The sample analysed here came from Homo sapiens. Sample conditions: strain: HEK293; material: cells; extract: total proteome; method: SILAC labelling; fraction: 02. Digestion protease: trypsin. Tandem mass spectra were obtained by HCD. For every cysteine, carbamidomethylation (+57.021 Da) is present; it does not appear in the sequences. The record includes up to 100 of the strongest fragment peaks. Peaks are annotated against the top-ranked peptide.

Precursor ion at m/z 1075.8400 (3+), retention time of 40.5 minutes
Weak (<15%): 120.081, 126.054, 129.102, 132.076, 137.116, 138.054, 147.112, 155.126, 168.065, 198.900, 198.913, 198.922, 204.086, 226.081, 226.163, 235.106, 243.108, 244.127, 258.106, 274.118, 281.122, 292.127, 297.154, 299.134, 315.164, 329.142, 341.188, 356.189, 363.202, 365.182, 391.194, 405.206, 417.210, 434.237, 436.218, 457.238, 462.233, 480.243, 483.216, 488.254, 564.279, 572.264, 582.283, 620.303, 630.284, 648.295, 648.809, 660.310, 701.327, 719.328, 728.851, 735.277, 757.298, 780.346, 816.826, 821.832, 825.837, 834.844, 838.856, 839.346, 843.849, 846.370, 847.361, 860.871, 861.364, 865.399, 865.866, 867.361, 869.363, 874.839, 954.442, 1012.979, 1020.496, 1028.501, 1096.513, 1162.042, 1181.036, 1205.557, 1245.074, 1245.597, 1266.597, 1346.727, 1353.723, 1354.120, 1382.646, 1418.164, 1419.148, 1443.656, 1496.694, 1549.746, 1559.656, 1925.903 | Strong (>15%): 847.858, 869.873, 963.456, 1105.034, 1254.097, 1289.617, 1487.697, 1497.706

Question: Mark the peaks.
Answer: y1+ = 147.112, y3+ = 365.182, y4+ = 436.218, y6+ = 660.310, y8+ = 846.370, y16+ = 1559.656, y16++ = 780.346, y18++ = 865.399, y20+ = 1925.903, y20++ = 963.456, y21++ = 1012.979, y23++ = 1105.034, y24++ = 1162.042, y25++ = 1205.557, y26++ = 1254.097, y27++ = 1289.617, y28++ = 1354.120, y29++ = 1382.646, y30++ = 1418.164, b2+ = 235.106, b3+ = 292.127, b4+ = 391.194, b5+ = 462.233, b7+ = 648.295, b8+ = 719.328, y1-H2O+ = 129.102, y20-H2O++ = 954.442, y26-H2O++ = 1245.074, y26-NH3++ = 1245.597, y32-NH3++ = 1487.697, b3-H2O+ = 274.118, b7-H2O+ = 630.284, b8-H2O+ = 701.327, b12-H2O+ = 1096.513, b17-H2O+ = 1549.746, a4+ = 363.202, a5+ = 434.237, a7+ = 620.303, int. SGV = 244.127, int. AGE = 258.106, int. PSN-H2O = 281.122, int. PSN = 299.134, int. SGVA = 315.164, int. AGEA = 329.142, int. PSNPS = 483.216, int. PSNPSV = 582.283, imm(F) = 120.081

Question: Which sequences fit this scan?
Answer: FSGVAGEAPSNPSVPVAVSSGPGRGDADSHASMK
Conf.: high, 99%

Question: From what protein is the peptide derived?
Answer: FH1/FH2 domain-containing protein 1 (FHOD1, Q9Y613), residues 1021 to 1054.

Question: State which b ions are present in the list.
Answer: b2, b3, b4, b5, b7 and b8.